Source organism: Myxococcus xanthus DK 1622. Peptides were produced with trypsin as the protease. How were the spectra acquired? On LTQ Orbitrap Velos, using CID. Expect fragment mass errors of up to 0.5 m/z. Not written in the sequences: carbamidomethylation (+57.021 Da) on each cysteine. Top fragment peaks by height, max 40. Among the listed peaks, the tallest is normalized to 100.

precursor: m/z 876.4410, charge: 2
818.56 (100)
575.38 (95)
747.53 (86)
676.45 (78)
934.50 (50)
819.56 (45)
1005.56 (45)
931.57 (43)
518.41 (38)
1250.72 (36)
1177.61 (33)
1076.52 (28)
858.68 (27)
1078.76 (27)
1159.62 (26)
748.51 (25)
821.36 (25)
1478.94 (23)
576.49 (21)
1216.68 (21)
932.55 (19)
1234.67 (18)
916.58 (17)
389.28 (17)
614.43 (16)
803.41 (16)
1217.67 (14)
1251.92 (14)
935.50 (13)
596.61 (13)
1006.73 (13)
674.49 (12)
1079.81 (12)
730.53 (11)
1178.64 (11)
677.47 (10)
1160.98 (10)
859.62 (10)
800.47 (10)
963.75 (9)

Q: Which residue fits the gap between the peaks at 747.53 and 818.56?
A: Between the peaks lies a gap of 71.03, matching alanine (A), for which the residue mass is 71.04.

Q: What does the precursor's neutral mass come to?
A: From (m/z − 1.00728) × 2 we get 1750.867 Da.

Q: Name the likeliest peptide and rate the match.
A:
  LCDLGDFLAATGPVFR [near certain]

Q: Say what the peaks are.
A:
y4	518.41
y5 +G	575.38
y6 +T	676.45
y7 +A	747.53
y8 +A	818.56
y9 +L	931.57
y10 +F	1078.76
y12 +GD	1250.72
y14 +DL	1478.94
b3 +LCD	389.28
b6 +LGD	674.49
b7 +F	821.36
b8 +L	934.50
b9 +A	1005.56
b10 +A	1076.52
b11 +T	1177.61
b12 +G	1234.67
y7-17	730.53
y8-18	800.47
b7-18	803.41
b8-18	916.58
b11-18	1159.62
b12-18	1216.68
y5+i	576.49
y6+i	677.47
y7+i	748.51
y8+i	819.56
y9+i	932.55
b8+i	935.50
b9+i	1006.73
y10+i	1079.81
b11+i	1178.64
b12-18+i	1217.67
y12+i	1251.92

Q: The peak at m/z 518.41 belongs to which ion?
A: At m/z 518.41: y4, corresponding to the last 4 residues (PVFR), charge 1+.

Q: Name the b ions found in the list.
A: b3, b6, b7, b8, b9, b10, b11 and b12.

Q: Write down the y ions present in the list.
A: y4, y5, y6, y7, y8, y9, y10, y12 and y14.

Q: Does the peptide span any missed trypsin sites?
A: No missed cleavages.